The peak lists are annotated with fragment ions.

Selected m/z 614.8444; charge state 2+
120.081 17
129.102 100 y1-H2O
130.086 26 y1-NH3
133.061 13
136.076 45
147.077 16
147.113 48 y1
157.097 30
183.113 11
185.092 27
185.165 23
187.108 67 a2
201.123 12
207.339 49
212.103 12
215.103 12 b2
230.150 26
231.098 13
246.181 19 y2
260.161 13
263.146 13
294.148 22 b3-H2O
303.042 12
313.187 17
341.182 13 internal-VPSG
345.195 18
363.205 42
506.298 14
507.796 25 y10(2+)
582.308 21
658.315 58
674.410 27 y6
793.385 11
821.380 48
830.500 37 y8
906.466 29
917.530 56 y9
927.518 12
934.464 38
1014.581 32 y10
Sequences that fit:
#1 DVPSGVTEVVVK, 99%
Modifications: none; Precursor mass error: +2.6 ppm; Intensity explained: 43%; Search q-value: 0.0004; Taxon: Homo sapiens; Observed mass: 1227.674 Da; Termini: one end was not made by the enzyme; Residues whose order the peaks leave open: D1-V2, G5-V6, T7-V10

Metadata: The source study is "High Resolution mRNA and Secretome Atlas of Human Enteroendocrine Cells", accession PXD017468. Taxonomy: Homo sapiens. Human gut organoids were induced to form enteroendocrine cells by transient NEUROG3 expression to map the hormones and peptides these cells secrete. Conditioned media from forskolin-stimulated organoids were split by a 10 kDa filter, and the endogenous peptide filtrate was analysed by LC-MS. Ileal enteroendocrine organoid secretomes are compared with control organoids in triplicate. Conditioned medium collected 24 h after 10 µM forskolin stimulation; 10 kDa filtrate peptides desalted by C18 and SCX STAGE tips; nano-LC on Poroshell C18 (95 min gradient), Orbitrap HF-X, data-dependent top-15 HCD. Experimental condition: material: organoid conditioned medium; treatment: forskolin; dose: 10 µM; time: 24 h secretion after 5 days differentiation; extract: 10 kDa filtrate, endogenous peptides. The enzyme used for digestion was trypsin. Which fragmentation method? HCD.